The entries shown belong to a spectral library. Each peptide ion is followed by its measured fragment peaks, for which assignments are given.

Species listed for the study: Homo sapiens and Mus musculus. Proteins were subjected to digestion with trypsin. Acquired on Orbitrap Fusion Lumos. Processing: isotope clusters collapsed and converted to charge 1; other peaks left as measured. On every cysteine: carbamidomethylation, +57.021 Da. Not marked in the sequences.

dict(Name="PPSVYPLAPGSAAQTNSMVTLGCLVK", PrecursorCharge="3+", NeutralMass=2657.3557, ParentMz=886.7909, mass_to_charge=[178.295,183.149,213.086,214.118,218.060,224.103,240.134,242.113,246.181,267.145,274.123,282.145,282.181,284.160,285.158,295.140,313.151,331.144,353.219,356.196,359.267,363.203,366.177,381.214,384.188,396.151,401.213,414.175,447.222,512.248,516.283,519.295,524.780,526.263,527.268,544.278,576.318,626.338,689.404,726.416,754.414,772.443,790.450,797.457,807.439,825.451,889.518,979.524,1020.558,1048.546,1066.560,1089.570,1107.592,1109.595,1137.596,1180.644,1203.629,1208.627,1221.630,1304.672,1322.680,1336.690,1415.720,1433.727], rel=[3,3,3,5,3,14,3,11,6,4,3,8,4,3,4,13,8,8,8,5,4,4,3,17,6,3,5,3,4,12,16,8,3,3,4,44,27,3,11,8,26,3,30,21,9,100,19,6,12,10,5,3,10,5,9,4,4,11,13,3,13,5,3,4], label=["","","","","internal GC","internal PGS-H2O","","internal PGS","y2+","","internal CL","b3+","internal PLA","internal PSV","","","internal APGS","internal LGC","a4+","","y3+","b4-H2O+","","b4+","internal PGSAA","","","","internal PSVY","internal PGSAAQ","a5+","y4+","","b5-H2O+","","b5+","y5+","","y6+","a7+","b7+","y7-H2O+","y7+","a8+","b8-H2O+","b8+","y8+","b10+","y9+","b11-H2O+","b11+","y10-H2O+","y10+","a12+","b12+","a13+","y11-H2O+","b13+","y11+","y12-H2O+","y12+","b14+","",""])
Confidence in the match: 99%

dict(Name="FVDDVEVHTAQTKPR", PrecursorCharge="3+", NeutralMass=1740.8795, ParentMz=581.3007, mass_to_charge=[142.824,147.112,170.023,170.735,172.641,175.119,178.053,178.268,183.149,197.166,219.149,231.062,235.083,237.135,240.100,275.487,302.099,306.546,317.410,330.130,349.127,382.706,459.172,460.760,469.763,470.267,478.210,572.775,633.356,690.862,700.371,748.380,764.404,801.462,813.448,910.451,938.518,950.465,951.453,1037.600,1040.489,1133.578,1166.621], rel=[14,19,15,14,14,45,12,25,23,14,89,26,39,16,16,13,17,17,14,29,54,46,23,18,22,26,25,27,20,23,77,92,72,65,29,23,100,28,21,24,18,53,18], label=["","","","","","y1+","","","","","a2+","","","","","","","","","internal VDD","","","internal DDVE","y8-H2O++","y8++","y8++ 13C","","","y11++","y12++","","y13++","","y7+","","","y8+","","","y9+","","","y10+"])
Confidence in the match: 99%